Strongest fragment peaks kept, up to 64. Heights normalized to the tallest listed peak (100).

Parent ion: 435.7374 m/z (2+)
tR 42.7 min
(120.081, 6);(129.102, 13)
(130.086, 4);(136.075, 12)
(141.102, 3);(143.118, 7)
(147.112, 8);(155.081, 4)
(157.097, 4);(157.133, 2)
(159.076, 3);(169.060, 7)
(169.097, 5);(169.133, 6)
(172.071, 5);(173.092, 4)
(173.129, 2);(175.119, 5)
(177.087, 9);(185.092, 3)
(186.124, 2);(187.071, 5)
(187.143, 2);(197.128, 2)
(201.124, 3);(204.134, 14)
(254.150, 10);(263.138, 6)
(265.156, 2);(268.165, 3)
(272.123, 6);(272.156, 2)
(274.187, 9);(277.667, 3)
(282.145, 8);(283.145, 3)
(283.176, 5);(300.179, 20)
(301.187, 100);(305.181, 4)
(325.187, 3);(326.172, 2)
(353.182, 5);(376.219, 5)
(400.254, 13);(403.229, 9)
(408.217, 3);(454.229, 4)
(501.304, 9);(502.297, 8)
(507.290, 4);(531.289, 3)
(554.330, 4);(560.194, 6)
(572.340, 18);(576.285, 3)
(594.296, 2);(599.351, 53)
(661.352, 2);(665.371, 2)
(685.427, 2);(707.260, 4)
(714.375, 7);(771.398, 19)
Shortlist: {"VGDPVEVR": "99%"}
PTMs: none; Precursor mass error: -0.5 ppm; Matched intensity: 31%; Precursor neutral mass: 869.460 Da; Residues the ladder does not order: none
Peak labels:
175.119,y1 +R
274.187,y2 +V
403.229,y3 +E
502.297,y4 +V
599.351,y5 +P
300.179,y5++
714.375,y6 +D
771.398,y7 +G
157.097,b2 +VG
272.123,b3 +D
129.102,a2
326.172,int. PVE

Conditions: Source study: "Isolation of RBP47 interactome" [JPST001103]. Organism of origin: Arabidopsis thaliana. Sample details: material: leaf; extract: anti-GFP immunoprecipitate, on-bead tryptic digest. Proteins were subjected to digestion with trypsin. Acquisition was done on LTQ Orbitrap.